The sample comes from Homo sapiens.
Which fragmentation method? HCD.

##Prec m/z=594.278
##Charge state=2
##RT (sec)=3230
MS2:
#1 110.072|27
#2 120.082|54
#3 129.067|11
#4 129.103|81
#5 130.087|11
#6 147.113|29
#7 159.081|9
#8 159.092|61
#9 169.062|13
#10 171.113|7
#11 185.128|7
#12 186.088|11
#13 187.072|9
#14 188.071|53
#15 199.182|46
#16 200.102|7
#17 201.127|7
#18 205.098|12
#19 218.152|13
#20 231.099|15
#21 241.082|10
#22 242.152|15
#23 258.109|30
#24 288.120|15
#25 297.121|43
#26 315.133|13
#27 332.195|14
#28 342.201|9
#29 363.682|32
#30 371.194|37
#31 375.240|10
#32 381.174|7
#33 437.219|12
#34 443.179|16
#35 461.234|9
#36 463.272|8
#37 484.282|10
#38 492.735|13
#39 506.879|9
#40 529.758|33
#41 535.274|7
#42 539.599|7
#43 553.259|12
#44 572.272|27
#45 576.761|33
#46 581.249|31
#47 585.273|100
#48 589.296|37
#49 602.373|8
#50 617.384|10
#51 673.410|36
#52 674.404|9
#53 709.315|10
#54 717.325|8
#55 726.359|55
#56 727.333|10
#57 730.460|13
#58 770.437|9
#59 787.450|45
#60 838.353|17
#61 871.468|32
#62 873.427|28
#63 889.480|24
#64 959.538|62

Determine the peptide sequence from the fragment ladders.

The precursor has m/z 594.278 and charge 2+, which gives a neutral mass of 1186.541 Da.

y fragments, read from the C-terminus, starting with one water and one proton (19.018):
y1 147.113: +128.095 = K
y2 218.152: +71.039 = A
y3 332.195: +114.043 = N
y4 461.234: +129.039 = E
y5 589.296: +128.062 = Q
y6 726.359: +137.063 = H
y7 873.427: +147.068 = F
MH+ - last y ion: 314.12 = a gap, perhaps Q + W

b ladder from the N-terminus, baseline proton = 1.007:
b(n) 187.072: +186.065 = a gap, perhaps W, or A + D, or E + G
b(n) 315.133: +128.061 = Q

Reading, N- to C-terminus: <gap 186.065>QFHQENAK (unresolved stretches are given as masses).

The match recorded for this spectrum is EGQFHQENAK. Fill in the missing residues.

186.065 Da is EG, whose residues add up to 186.064.
Whole peptide: calculated 1186.537 Da, measured 1186.541.

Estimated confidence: 99%
Ion assignments:
mz,ion
110.072,immonium H
120.082,immonium F
129.103,y1-H2O
130.087,y1-NH3
147.113,y1
169.062,b2-H2O
186.088,internal GQ
187.072,b2
201.127,y2-NH3
218.152,y2
258.109,internal QE
297.121,b3-H2O
315.133,b3
332.195,y3
363.682,y6++
437.219,y7++
461.234,y4
492.735,y8-NH3++
529.758,y9++
572.272,y5-NH3
581.249,b5-H2O
585.273,prec-H2O++
589.296,y5
709.315,b6-H2O
726.359,y6
838.353,b7-H2O
873.427,y7